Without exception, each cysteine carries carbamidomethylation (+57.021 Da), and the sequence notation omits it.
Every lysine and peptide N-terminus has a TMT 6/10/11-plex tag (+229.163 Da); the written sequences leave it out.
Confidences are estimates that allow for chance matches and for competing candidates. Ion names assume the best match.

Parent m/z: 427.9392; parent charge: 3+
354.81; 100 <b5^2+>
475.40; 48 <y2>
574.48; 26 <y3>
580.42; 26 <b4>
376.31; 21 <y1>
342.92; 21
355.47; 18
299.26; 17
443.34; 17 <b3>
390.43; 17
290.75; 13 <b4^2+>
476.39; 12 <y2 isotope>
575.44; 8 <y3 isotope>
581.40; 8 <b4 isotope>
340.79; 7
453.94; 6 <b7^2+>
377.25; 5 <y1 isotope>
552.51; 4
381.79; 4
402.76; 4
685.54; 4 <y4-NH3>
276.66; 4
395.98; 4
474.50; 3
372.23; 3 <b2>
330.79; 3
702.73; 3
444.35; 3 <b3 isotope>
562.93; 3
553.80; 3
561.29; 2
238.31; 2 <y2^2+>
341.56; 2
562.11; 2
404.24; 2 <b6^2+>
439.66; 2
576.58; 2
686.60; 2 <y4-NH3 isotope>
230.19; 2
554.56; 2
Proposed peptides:
- AAAHQVVK: very high
PTMs: only the fixed ones; Formula: C52[13C]8H102N14[15N]2O14; Precursor mass error: -1.0 ppm; Intensity explained: 70%; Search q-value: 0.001; From protein: Uncharacterized protein (PECAL_4P08240, A0A8J2WZB5); Observed mass: 1280.796 Da; Order taken from the database: A1-A2

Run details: Biological source: Pelagomonas calceolata. The study examines how the marine pelagophyte Pelagomonas calceolata acclimates to combined iron and light limitation. Cultures grown at high or low light and iron replete, deplete, or iron-resupplied were sampled at day and night for TMT-labelled proteomics, pooled into five TMT 10-plex sets with internal reference channels and fractionated by high-pH chromatography. Recorded for this sample: strain: CCMP1756; material: cells; medium: Aquil synthetic seawater; mixed conditions: iron replete, deplete and resupply at high and low light, day and night, plus pooled reference; fraction: 10. Proteins were subjected to digestion with trypsin. Note that the data were acquired on LTQ Orbitrap Velos with CID fragmentation. Fragment masses are of low resolution, good to about 0.5 m/z.